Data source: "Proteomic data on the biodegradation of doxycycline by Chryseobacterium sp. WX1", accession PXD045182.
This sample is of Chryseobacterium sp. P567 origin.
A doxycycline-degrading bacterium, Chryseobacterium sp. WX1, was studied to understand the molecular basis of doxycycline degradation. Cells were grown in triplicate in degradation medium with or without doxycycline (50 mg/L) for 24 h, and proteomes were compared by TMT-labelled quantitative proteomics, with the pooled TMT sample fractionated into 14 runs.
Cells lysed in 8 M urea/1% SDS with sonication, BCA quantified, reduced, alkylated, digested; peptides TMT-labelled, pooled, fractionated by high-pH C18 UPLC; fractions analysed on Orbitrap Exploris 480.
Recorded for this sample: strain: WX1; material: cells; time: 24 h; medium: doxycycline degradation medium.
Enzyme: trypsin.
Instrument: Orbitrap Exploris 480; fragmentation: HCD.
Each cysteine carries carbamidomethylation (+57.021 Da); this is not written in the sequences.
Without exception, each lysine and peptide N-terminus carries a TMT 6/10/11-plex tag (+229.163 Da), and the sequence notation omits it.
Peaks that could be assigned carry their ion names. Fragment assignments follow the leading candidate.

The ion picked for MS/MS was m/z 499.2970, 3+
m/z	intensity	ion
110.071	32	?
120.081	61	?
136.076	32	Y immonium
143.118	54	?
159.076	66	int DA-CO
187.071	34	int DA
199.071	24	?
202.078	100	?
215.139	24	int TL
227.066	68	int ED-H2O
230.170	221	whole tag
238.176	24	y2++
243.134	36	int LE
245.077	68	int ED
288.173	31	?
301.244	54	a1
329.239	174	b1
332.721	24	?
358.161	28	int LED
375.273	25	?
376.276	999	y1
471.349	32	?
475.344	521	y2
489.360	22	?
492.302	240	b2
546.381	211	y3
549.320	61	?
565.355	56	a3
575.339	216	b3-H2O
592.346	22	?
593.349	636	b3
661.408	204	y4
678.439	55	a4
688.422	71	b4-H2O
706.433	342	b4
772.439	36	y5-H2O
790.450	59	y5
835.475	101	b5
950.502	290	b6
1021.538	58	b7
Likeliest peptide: VYTLEDAVK, near certain
Cleavages seen: 8 of 8
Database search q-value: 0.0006
Neutral mass: 1494.869 Da
Residues the ladder does not order: none